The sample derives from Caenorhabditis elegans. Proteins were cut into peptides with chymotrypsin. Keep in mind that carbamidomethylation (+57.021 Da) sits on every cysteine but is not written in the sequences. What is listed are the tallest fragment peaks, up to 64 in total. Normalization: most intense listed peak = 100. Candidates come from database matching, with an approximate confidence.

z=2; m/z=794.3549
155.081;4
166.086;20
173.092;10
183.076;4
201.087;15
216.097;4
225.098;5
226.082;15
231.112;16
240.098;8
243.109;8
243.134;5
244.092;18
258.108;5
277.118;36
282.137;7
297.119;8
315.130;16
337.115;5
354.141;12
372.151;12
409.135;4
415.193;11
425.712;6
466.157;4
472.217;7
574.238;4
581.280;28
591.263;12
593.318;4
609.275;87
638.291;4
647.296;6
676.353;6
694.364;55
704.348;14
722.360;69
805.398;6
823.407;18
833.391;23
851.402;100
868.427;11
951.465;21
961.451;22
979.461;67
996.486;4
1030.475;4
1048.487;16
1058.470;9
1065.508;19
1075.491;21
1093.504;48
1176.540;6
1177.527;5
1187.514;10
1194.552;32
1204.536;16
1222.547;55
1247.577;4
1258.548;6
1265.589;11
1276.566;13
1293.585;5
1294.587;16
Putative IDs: {"EERGHLEQNEAEF": 0.99}
Modifications: none | Chemical formula: C66H98N20O26 | Monoisotopic mass: 1586.6961 Da | Mass error: -0.5 ppm | Matched intensity: 86% | Bonds covered: 10 of 12 | Protein's organism: Caenorhabditis elegans | Neutral mass: 1586.695 Da
What each peak is:
155.081;4 unassigned
166.086;20 y1
173.092;10 EA-CO internal
183.076;4 EA-H2O internal
201.087;15 EA internal
216.097;4 NE-CO internal
225.098;5 unassigned
226.082;15 NE-H2O internal
231.112;16 unassigned
240.098;8 EQ-H2O internal
243.109;8 QN internal
243.134;5 LE internal
244.092;18 NE internal
258.108;5 EQ internal
277.118;36 y2-H2O
282.137;7 unassigned
297.119;8 NEA-H2O internal
315.130;16 NEA internal
337.115;5 unassigned
354.141;12 EQN-H2O internal
372.151;12 EQN internal
409.135;4 unassigned
415.193;11 b3
425.712;6 unassigned
466.157;4 unassigned
472.217;7 b4
574.238;4 unassigned
581.280;28 a5
591.263;12 b5-H2O
593.318;4 unassigned
609.275;87 b5
638.291;4 b11-H2O 2+
647.296;6 b11 2+
676.353;6 unassigned
694.364;55 a6
704.348;14 b6-H2O
722.360;69 b6
805.398;6 unassigned
823.407;18 a7
833.391;23 b7-H2O
851.402;100 b7
868.427;11 unassigned
951.465;21 a8
961.451;22 b8-H2O
979.461;67 b8
996.486;4 unassigned
1030.475;4 unassigned
1048.487;16 unassigned
1058.470;9 unassigned
1065.508;19 a9
1075.491;21 b9-H2O
1093.504;48 b9
1176.540;6 unassigned
1177.527;5 unassigned
1187.514;10 unassigned
1194.552;32 a10
1204.536;16 b10-H2O
1222.547;55 b10
1247.577;4 unassigned
1258.548;6 unassigned
1265.589;11 a11
1276.566;13 b11-NH3
1293.585;5 b11
1294.587;16 unassigned